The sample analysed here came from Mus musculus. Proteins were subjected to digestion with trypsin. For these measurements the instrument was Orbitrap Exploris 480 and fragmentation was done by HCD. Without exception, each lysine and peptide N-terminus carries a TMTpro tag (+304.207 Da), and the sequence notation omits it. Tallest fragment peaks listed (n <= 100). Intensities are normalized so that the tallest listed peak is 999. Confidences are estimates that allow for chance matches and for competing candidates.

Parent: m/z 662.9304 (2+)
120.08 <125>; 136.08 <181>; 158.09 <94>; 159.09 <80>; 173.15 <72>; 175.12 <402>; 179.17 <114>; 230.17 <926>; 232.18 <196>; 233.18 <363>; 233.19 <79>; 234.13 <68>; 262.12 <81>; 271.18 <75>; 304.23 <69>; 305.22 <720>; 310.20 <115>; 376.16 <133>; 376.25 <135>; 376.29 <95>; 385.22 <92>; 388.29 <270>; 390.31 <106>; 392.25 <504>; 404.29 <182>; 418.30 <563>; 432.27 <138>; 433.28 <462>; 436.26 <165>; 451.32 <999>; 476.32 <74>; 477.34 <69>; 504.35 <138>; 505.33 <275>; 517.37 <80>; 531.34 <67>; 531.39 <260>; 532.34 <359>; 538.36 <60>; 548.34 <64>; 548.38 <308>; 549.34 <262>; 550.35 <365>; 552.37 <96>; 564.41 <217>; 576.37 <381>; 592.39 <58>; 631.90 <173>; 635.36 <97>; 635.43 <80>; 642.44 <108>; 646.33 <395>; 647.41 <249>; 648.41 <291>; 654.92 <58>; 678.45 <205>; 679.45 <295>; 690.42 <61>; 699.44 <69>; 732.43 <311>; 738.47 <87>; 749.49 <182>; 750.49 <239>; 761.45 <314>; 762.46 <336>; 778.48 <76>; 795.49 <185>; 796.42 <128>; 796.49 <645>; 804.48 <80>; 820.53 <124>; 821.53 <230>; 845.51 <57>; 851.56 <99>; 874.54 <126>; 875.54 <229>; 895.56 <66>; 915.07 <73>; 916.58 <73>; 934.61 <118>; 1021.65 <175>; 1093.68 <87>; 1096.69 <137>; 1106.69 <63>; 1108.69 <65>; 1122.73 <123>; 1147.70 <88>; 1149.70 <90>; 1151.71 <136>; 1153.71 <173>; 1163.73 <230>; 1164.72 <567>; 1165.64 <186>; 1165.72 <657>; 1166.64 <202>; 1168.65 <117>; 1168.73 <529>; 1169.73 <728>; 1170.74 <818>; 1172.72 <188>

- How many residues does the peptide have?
  It contains 7 residues.

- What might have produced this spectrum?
  1. SLAANLK [high]

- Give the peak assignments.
  305.22 whole tag, 392.25 b1+, 451.32 y1+, 477.34 a2+, 505.33 b2+, 548.38 a3+, 564.41 y2+, 576.37 b3+, 647.41 b4+, 678.45 y3+, 749.49 y4+, 761.45 b5+, 820.53 y5+, 874.54 b6+, 916.58 y6-NH3+

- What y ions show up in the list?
  y1, y2, y3, y4 and y5.

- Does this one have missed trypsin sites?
  None present.

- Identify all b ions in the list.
  b1, b2, b3, b4, b5 and b6.

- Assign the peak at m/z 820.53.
  m/z: 820.53 | Ion: y5+ | Description: the last 5 residues (AANLK), charge 1+